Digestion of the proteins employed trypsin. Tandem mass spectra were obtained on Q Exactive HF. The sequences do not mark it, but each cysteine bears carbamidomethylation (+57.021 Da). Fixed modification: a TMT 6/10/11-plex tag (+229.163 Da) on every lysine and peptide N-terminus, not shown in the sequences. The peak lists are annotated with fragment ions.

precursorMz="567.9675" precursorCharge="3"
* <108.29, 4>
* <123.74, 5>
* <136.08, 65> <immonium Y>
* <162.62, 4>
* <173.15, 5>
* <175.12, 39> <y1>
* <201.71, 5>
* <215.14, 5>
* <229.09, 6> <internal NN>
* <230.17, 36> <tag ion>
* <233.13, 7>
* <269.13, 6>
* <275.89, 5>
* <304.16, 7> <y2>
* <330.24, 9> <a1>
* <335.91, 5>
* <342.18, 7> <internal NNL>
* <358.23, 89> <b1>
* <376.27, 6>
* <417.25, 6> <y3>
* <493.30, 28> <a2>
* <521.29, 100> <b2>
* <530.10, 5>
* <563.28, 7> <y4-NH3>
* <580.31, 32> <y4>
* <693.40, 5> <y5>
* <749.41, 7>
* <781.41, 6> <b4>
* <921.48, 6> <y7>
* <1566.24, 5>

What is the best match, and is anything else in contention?
1) QYPYNNLYLER: very strong, 99%